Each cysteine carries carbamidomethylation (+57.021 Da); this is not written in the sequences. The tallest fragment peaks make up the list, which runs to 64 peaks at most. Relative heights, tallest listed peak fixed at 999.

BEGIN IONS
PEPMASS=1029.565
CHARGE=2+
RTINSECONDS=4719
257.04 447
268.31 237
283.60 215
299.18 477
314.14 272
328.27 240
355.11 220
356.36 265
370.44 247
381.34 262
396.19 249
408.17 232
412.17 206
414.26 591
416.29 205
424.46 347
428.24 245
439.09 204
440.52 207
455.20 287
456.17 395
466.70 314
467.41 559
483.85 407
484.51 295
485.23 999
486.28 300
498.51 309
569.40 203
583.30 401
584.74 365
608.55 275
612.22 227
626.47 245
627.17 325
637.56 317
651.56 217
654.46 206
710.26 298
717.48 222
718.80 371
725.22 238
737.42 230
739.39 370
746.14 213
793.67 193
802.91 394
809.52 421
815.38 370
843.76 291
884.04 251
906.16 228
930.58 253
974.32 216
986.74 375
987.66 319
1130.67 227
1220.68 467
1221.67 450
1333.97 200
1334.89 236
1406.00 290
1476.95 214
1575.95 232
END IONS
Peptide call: VGGAQAVAALAYGTETIAPVAK
Certainty: 90%
Mods: none
Elemental formula: C92H152N24O29
Explained intensity: 26%
Bonds covered: 7 of 21
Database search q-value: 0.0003
Taxon: Methylorubrum extorquens
Neutral mass: 2057.115 Da
Residues the ladder does not order: V1-V7, A11-Y12, G13-I17, P19-K22
Explained peaks: 299.18 [y3-H2O] | 396.19 [b5-NH3 or y4-H2O] | 414.26 [y4] | 485.23 [y5] | 486.28 [y5 iso1] | 583.30 [b7] | 626.47 [a8] | 654.46 [b8] | 725.22 [b9] | 986.74 [y10] | 1220.68 [y12] | 1221.67 [y12 iso1]

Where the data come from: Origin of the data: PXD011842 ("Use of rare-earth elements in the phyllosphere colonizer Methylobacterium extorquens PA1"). The sample is from Methylorubrum extorquens PA1. Protease for the digest: trypsin. MS instrument: Orbitrap Fusion | fragmentation: HCD. MS2 resolution: low (0.5 m/z tolerance).